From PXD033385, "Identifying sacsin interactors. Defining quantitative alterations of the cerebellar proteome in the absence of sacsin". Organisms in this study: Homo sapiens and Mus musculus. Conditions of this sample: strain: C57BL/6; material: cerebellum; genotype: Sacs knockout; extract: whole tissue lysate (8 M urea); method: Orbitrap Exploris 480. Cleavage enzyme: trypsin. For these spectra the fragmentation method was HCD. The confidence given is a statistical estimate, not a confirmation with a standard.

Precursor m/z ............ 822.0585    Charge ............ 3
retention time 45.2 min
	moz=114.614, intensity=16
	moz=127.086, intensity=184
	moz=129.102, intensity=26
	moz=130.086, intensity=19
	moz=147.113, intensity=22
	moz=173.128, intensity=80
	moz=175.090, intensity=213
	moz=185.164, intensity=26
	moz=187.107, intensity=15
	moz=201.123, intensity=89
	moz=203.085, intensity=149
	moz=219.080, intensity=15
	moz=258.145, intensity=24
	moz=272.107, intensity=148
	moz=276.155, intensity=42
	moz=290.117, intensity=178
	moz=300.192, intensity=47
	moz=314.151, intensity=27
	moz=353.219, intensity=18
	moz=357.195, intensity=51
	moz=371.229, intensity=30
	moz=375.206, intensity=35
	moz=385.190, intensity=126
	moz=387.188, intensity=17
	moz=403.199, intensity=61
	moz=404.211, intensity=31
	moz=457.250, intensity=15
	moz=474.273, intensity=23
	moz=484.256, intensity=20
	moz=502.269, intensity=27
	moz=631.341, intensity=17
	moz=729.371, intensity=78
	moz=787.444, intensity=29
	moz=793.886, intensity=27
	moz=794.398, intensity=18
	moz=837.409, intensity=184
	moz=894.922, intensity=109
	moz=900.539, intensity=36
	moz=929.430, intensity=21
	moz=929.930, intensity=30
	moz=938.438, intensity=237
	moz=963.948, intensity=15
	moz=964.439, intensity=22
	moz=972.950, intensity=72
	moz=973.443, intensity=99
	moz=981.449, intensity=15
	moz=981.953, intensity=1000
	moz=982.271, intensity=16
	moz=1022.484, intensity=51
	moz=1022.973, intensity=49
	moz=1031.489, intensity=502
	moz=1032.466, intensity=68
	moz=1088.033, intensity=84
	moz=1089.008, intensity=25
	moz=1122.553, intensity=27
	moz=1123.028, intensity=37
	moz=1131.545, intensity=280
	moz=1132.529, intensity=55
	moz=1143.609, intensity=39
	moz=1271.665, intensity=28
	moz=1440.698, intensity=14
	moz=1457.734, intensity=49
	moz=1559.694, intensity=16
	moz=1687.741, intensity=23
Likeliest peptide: AMSLVSSDSEGEQNELRNLQEK
Confidence: almost certain
Modified residues: none
Precursor error: -0.4 ppm
Matched intensity: 85%
Cleavages seen: 16 of 21
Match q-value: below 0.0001
Neutral mass: 2463.154 Da
Residues whose order the peaks leave open: A1-M2, G11-E12, N14-L16, N18-L19
Interpreted peaks:
m/z 129.102: y1-H2O
m/z 130.086: y1-NH3
m/z 147.113: y1
m/z 173.128: internal-SL-CO
m/z 175.090: a2
m/z 187.107: internal-VS
m/z 201.123: internal-SL
m/z 203.085: b2
m/z 219.080: internal-MS
m/z 258.145: y2-H2O
m/z 272.107: b3-H2O
m/z 276.155: y2
m/z 290.117: b3
m/z 300.192: internal-SLV
m/z 375.206: a4
m/z 385.190: b4-H2O
m/z 387.188: y3-NH3
m/z 403.199: b4
m/z 404.211: y3
m/z 474.273: a5
m/z 484.256: b5-H2O
m/z 502.269: b5
m/z 631.341: y5
m/z 729.371: y12^2
m/z 787.444: y6
m/z 793.886: y13^2
m/z 837.409: y14^2
m/z 894.922: y15^2
m/z 929.430: y16-H2O^2
m/z 929.930: y16-NH3^2
m/z 938.438: y16^2
m/z 972.950: y17-H2O^2
m/z 973.443: y17-NH3^2
m/z 981.953: y17^2
m/z 1022.973: y18-NH3^2
m/z 1031.489: y18^2
m/z 1088.033: y19^2
m/z 1123.028: y20-NH3^2
m/z 1131.545: y20^2
m/z 1143.609: y9
m/z 1271.665: y10
m/z 1440.698: y12-NH3
m/z 1457.734: y12